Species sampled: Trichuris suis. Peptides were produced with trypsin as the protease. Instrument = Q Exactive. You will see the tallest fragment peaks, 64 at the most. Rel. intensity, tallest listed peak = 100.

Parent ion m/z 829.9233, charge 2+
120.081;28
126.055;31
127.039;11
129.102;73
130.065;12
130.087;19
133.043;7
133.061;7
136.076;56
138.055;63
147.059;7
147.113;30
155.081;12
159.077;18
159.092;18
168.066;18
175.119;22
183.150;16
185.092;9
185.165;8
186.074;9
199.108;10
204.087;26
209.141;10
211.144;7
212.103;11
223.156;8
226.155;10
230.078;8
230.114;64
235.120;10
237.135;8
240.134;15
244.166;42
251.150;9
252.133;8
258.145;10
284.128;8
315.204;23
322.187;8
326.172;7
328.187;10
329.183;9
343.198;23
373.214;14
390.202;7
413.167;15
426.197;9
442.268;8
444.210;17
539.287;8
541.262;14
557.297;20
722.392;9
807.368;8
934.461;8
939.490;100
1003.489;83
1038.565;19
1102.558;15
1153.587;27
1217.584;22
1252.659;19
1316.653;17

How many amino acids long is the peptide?
A total of 16 residues.

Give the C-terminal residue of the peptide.
R, arginine.

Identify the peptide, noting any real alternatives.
{"TGAIVDVPVGEEM[+15.9949]LGR": "99%"}

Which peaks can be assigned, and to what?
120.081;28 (n/a)
126.055;31 (n/a)
127.039;11 (n/a)
129.102;73 (n/a)
130.065;12 (n/a)
130.087;19 (n/a)
133.043;7 (n/a)
133.061;7 (n/a)
136.076;56 (n/a)
138.055;63 (n/a)
147.059;7 (n/a)
147.113;30 (n/a)
155.081;12 (n/a)
159.077;18 (b2)
159.092;18 (n/a)
168.066;18 (n/a)
175.119;22 (y1)
183.150;16 (n/a)
185.092;9 (n/a)
185.165;8 (n/a)
186.074;9 (n/a)
199.108;10 (n/a)
204.087;26 (n/a)
209.141;10 (n/a)
211.144;7 (n/a)
212.103;11 (b3-18)
223.156;8 (n/a)
226.155;10 (n/a)
230.078;8 (n/a)
230.114;64 (b3)
235.120;10 (n/a)
237.135;8 (n/a)
240.134;15 (n/a)
244.166;42 (n/a)
251.150;9 (n/a)
252.133;8 (n/a)
258.145;10 (n/a)
284.128;8 (n/a)
315.204;23 (a4)
322.187;8 (n/a)
326.172;7 (n/a)
328.187;10 (internal IVD)
329.183;9 (n/a)
343.198;23 (b4)
373.214;14 (n/a)
390.202;7 (n/a)
413.167;15 (n/a)
426.197;9 (n/a)
442.268;8 (b5)
444.210;17 (n/a)
539.287;8 (b6-18)
541.262;14 (n/a)
557.297;20 (b6)
722.392;9 (n/a)
807.368;8 (y7)
934.461;8 (n/a)
939.490;100 (y9-64)
1003.489;83 (y9)
1038.565;19 (y10-64)
1102.558;15 (y10)
1153.587;27 (y11-64)
1217.584;22 (y11)
1252.659;19 (y12-64)
1316.653;17 (y12)

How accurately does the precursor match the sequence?
Referenced to the computed m/z of 829.9245, the error is -1.5 ppm.

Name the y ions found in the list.
y1, y7, y9, y10, y11 and y12.